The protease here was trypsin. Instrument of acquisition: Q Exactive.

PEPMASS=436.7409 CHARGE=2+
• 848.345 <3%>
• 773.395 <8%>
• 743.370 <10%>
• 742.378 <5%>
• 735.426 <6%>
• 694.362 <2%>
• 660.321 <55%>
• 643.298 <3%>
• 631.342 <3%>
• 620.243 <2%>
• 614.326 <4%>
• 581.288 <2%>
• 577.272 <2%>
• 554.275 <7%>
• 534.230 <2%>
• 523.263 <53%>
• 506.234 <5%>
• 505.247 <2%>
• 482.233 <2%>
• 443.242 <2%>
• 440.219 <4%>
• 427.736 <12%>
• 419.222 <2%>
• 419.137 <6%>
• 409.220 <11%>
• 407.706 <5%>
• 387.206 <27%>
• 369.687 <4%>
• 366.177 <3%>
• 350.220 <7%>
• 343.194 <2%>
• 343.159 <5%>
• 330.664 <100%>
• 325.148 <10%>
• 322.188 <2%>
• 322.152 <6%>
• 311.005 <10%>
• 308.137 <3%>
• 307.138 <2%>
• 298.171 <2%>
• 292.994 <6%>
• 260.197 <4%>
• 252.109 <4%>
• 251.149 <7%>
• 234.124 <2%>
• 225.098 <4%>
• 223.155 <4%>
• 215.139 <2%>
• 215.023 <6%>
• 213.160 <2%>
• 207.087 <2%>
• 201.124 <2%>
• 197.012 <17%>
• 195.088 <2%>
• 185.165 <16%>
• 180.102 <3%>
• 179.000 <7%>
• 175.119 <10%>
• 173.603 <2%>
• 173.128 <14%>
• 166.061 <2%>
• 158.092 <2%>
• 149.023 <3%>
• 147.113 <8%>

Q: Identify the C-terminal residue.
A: Arginine, i.e. R.

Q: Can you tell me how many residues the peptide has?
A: The peptide has 7 residues.

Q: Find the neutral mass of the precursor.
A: Computed: 871.467 Da. Method: (m/z − 1.00728) × 2.

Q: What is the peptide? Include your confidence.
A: VLHNSFR (0.95)

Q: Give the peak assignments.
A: 330.664 is y5++, 660.321 is y5, 523.263 is y4, 387.206 is y6++, 185.165 is a2, 427.736 is p-H2O++, 409.220 is y3, 175.119 is y1, 251.149 is int(LH), 350.220 is b3, 322.152 is y5-NH3++, 506.234 is y4-NH3, 252.109 is int(HN), 223.155 is int(LH-CO), 643.298 is y5-NH3, 158.092 is y1-NH3, 213.160 is b2, 322.188 is y2, 505.247 is y4-H2O